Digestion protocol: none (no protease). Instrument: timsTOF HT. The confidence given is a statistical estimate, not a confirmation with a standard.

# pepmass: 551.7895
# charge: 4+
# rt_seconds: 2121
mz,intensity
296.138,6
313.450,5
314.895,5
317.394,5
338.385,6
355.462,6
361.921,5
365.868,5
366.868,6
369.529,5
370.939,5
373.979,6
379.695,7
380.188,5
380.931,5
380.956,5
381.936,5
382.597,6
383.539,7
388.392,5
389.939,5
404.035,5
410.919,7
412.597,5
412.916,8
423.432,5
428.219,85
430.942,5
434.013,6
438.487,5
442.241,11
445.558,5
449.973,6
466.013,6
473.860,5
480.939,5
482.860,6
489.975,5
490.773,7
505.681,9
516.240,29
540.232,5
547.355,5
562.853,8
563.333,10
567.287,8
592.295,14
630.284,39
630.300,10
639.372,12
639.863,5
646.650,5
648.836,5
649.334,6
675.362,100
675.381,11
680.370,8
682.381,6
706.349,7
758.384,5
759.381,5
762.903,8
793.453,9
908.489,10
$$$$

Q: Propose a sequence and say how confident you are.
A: (-17.03)-QDIRALLDIGRDPKNPRED
Reliability: near certain, 99%
Could also be: none close

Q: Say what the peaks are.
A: [(379.695, "y6^2+"), (428.219, "y7^2+"), (442.241, "internal DIGR"), (516.240, "y4"), (567.287, "b5"), (592.295, "y10^2+"), (630.284, "y5"), (648.836, "y11^2+"), (649.334, "y11^2+ isotope"), (675.362, "b12^2+"), (680.370, "b6"), (706.349, "y12^2+"), (758.384, "y6"), (762.903, "y13^2+"), (793.453, "b7"), (908.489, "b8")]

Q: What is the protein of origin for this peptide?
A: Complement factor B (Cfb, P04186), residues 400 to 418; number of other genes with the same peptide: 1.

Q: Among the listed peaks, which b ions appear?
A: b5, b6, b7, b8 and b12.

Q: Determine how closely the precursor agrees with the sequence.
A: The calculated m/z is 551.7909, so the error is -2.6 ppm.